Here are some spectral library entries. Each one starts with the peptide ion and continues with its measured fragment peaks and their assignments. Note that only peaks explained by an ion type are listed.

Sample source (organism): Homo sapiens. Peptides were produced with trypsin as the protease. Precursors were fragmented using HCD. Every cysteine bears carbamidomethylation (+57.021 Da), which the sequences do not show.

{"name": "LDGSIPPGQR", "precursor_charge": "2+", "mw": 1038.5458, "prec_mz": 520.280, "moz": [175.119,201.123,229.118,260.088,277.656,355.161,373.172,457.252,537.277,554.304,667.389,754.421,811.440,926.468], "I": [17,9,12,5,13,24,9,11,7,100,7,3,19,13], "ann": ["y1","a2","b2","DGS internal","y5 2+","b4-H2O","b4","y4","y5-NH3","y5","y6","y7","y8","y9"]}
Conf.: 99%

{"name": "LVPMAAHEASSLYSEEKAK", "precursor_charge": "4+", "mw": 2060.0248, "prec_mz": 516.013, "moz": [110.071,129.102,136.076,147.113,185.165,201.105,213.160,218.150,229.100,346.244,475.287,508.233,604.330,616.965,637.274,691.362,739.857,854.425,967.506,1054.540,1141.571,1212.608], "I": [13,41,89,13,100,19,28,9,7,9,12,8,13,4,8,52,5,36,5,5,6,6], "ann": ["Imm-H","y1-H2O","Imm-Y","y1","a2","PM-CO internal","b2","y2","PM internal","y3","y4","PMAAH internal","y5","y17 3+","PMAAHE internal","y6","y13 2+","y7","y8","y9","y10","y11"]}
Conf.: 99%

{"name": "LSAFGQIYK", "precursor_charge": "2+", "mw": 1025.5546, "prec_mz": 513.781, "moz": [120.080,129.101,173.127,183.112,201.122,254.148,310.174,333.154,404.190,423.258,608.336,755.403,826.441,913.471], "I": [100,98,98,45,40,24,29,20,15,18,42,41,51,63], "ann": ["Imm-F","y1-H2O","a2","b2-H2O","b2","b3-H2O","y2","FGQ internal","AFGQ internal","y3","y5","y6","y7","y8"]}
Conf.: 99%

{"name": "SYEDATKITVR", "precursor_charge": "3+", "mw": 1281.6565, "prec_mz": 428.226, "moz": [136.076,175.119,223.107,230.150,245.077,251.102,308.710,316.113,359.234,375.235,394.753,452.266,488.319,507.782,516.787,598.318,616.414,717.461,770.487,788.498,903.524,1032.565], "I": [38,15,100,6,8,6,5,4,6,23,11,14,37,25,23,6,22,17,1,9,10,2], "ann": ["Imm-Y","y1","a2","TK internal","ED internal","b2","y5 2+","EDA internal","y6 2+","y3","y7 2+","y8 2+","y4","y9-H2O 2+","y9 2+","y10 2+","y5","y6","y7-H2O","y7","y8","y9"]}
Conf.: 99%

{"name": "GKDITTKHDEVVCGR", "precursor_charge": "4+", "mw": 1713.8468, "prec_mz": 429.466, "moz": [110.071,175.118,232.139,258.143,392.169,491.236,563.278,612.811,719.349], "I": [100,74,14,22,63,31,19,8,5], "ann": ["Imm-H","y1","y2","b5 2+","y3","y4","b10 2+","b11 2+","y6"]}
Conf.: 99%